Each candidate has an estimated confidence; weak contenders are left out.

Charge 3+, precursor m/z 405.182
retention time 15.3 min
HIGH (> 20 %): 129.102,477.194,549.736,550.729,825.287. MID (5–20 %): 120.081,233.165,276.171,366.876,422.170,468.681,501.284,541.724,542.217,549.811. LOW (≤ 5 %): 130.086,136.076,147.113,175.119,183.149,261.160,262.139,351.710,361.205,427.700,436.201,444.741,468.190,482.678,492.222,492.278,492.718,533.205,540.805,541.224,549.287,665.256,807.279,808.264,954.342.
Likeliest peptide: LFKC(cam)NEC(cam)DK
Confidence: 0.99
Next best: none in contention
Formula: C50H80N14O17S2 | Calculated mass: 1212.5267 Da | Matched intensity: 76% | Order not shown by the fragments: N5-E6
Assigned peaks: 147.113: y1 +K | 262.139: y2 +D | 422.170: y3 +C(cam) | 665.256: y5 +NE | 825.287: y6 +C(cam) | 477.194: y7^2+ +K | 550.729: y8^2+ +F | 261.160: b2 +LF | 549.287: b4 +KC(cam) | 129.102: y1-H2O | 130.086: y1-NH3 | 533.205: y4-H2O | 807.279: y6-H2O | 808.264: y6-NH3 | 468.681: y7-NH3^2+ | 541.724: y8-H2O^2+ | 542.217: y8-NH3^2+ | 468.190: b7-NH3^2+ | 233.165: a2 | 276.171: int(FK) | 436.201: int(FKC(cam)) | 120.081: F immonium

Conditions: The peptide ions were fragmented by HCD. No biological sample was used; the peptides were synthesised.